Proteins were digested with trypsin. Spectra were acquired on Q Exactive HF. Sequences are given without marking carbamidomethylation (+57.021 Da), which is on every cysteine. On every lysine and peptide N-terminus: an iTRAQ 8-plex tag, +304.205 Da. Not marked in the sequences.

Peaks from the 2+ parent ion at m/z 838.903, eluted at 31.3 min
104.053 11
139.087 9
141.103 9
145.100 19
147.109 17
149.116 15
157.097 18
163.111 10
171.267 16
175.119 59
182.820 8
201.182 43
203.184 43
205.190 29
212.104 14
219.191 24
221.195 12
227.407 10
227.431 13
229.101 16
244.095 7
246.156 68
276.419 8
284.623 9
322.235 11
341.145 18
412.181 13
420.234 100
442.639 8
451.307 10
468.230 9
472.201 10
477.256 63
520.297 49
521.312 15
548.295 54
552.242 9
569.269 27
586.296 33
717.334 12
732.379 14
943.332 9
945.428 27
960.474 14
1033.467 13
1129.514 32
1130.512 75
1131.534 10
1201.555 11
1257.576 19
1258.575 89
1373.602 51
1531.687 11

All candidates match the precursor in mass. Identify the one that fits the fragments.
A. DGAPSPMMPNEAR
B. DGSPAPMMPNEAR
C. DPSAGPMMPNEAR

Choice A, DGAPSPMMPNEAR.

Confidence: 0.99
Peak annotations: imm(M) (104.053) | y1 (175.119) | internal-PN (212.104) | internal-PM (229.101) | internal-NE (244.095) | y2 (246.156) | internal-PNE (341.145) | internal-PNEA (412.181) | b1 (420.234) | b2 (477.256) | a3 (520.297) | b3 (548.295) | y5-NH3 (569.269) | y5 (586.296) | y6 (717.334) | b5 (732.379) | y8 (945.428) | b7 (960.474) | y10 (1129.514) | y12 (1257.576)